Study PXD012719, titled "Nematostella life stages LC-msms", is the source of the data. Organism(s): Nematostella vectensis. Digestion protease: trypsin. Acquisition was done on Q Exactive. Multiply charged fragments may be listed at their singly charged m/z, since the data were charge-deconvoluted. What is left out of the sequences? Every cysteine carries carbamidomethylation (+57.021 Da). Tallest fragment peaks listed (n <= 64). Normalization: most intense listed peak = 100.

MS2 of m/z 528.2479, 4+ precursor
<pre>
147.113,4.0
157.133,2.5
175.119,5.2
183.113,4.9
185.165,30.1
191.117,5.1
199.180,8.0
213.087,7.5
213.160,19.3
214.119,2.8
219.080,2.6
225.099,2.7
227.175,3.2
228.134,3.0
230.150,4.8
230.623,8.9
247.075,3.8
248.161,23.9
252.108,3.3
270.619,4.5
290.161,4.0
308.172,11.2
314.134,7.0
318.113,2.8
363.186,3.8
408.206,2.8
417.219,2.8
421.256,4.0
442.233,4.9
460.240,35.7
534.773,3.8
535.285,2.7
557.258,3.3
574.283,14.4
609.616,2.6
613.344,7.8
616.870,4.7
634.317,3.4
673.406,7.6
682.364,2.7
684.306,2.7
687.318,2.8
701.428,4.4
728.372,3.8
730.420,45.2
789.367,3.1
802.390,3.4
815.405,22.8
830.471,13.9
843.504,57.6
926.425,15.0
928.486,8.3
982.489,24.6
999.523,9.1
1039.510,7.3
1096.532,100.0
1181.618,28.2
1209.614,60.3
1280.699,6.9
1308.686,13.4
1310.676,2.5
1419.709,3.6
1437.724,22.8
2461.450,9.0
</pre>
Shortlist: {"AFSHTASYDMAISDYFRK": "highly likely, 90%"}
Modified residues: none | Monoisotopic mass: 2108.9626 Da | Error: -0.0 ppm | Intensity explained: 12% | Backbone bonds with an ion: 6 of 17 | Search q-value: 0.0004 | From protein: Bifunctional purine biosynthesis protein ATIC (NEMVEDRAFT_v1g170139, A7SFU6)
Peak identities: 147.113 y1 | 191.117 a2 | 408.206 y6 2+ | 613.344 y4 | 684.306 b7-H2O | 728.372 y5 | 815.405 y6 | 928.486 y7 | 982.489 y8-NH3 | 999.523 y8